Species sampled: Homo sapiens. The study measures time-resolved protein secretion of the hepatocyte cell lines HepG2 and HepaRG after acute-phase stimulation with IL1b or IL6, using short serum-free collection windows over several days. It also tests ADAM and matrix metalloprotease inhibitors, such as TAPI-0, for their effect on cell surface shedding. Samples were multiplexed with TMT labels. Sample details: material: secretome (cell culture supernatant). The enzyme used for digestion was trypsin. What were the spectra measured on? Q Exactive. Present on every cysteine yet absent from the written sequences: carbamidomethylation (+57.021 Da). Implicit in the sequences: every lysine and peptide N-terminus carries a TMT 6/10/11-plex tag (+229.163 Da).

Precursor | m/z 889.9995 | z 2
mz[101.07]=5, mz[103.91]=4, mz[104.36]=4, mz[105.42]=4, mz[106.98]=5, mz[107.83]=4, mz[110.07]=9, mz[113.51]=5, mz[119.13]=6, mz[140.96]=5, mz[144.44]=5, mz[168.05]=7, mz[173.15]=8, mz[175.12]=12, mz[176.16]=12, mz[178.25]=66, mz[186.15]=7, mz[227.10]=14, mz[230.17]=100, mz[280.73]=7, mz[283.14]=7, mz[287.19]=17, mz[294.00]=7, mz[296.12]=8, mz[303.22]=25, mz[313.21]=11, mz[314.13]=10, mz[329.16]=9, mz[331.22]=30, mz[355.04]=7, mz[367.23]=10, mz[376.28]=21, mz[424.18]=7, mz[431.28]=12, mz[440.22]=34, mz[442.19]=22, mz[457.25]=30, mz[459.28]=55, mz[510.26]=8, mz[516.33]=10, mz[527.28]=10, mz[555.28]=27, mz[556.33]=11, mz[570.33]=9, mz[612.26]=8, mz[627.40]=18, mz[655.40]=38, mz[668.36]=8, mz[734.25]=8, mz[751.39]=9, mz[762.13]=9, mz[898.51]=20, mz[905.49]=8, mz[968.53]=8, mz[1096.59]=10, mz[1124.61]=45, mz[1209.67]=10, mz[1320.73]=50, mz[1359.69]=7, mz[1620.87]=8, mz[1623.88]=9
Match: TQPVPESQLLPGQR
Est. probability: 0.99
Calculated monoisotopic mass: 1777.9889 Da
Intensity explained: 63%
Bonds covered: 10 of 13
Protein match: Isoform 2 of Tyrosine-protein kinase Lyn (LYN, P07948-2)
Position in protein: 21-34
Ion assignments:
m/z 175.12: y1
m/z 457.25: y4
m/z 570.33: y5
m/z 898.51: y8
m/z 1124.61: y10
m/z 1320.73: y12
m/z 331.22: b1
m/z 459.28: b2
m/z 556.33: b3
m/z 655.40: b4
m/z 968.53: b7
m/z 1096.59: b8
m/z 1209.67: b9
m/z 440.22: y4-NH3
m/z 303.22: a1
m/z 431.28: a2
m/z 627.40: a4
m/z 227.10: int(PE)
m/z 283.14: int(PGQ)
m/z 442.19: int(PESQ)
m/z 510.26: int(PVPES)
m/z 555.28: int(PESQL)
m/z 668.36: int(PESQLL)
m/z 101.07: imm. Q
m/z 230.17: cleaved tag